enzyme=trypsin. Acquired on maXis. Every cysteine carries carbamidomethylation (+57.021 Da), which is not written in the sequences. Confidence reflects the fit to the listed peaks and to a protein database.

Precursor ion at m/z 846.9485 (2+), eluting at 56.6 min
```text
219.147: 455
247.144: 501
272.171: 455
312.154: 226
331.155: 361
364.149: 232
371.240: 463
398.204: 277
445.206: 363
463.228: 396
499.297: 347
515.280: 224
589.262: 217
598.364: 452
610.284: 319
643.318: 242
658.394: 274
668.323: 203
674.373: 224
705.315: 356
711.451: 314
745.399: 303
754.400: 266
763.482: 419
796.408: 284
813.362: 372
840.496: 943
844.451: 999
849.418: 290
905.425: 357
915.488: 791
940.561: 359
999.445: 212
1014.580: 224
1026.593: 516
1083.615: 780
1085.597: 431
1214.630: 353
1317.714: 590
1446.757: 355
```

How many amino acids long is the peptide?
15 residues.

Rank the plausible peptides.
VFESFGSVELVQVPR, probability 99%

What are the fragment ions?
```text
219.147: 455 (a2)
247.144: 501 (b2)
272.171: 455 (y2)
312.154: 226 (unassigned)
331.155: 361 (unassigned)
364.149: 232 (internal FES)
371.240: 463 (y3)
398.204: 277 (unassigned)
445.206: 363 (b4-18)
463.228: 396 (unassigned)
499.297: 347 (y4)
515.280: 224 (unassigned)
589.262: 217 (unassigned)
598.364: 452 (y5)
610.284: 319 (b5)
643.318: 242 (unassigned)
658.394: 274 (unassigned)
668.323: 203 (unassigned)
674.373: 224 (unassigned)
705.315: 356 (unassigned)
711.451: 314 (y6)
745.399: 303 (unassigned)
754.400: 266 (unassigned)
763.482: 419 (unassigned)
796.408: 284 (unassigned)
813.362: 372 (unassigned)
840.496: 943 (y7)
844.451: 999 (unassigned)
849.418: 290 (unassigned)
905.425: 357 (unassigned)
915.488: 791 (unassigned)
940.561: 359 (unassigned)
999.445: 212 (unassigned)
1014.580: 224 (unassigned)
1026.593: 516 (y9)
1083.615: 780 (y10)
1085.597: 431 (unassigned)
1214.630: 353 (unassigned)
1317.714: 590 (y12)
1446.757: 355 (y13)
```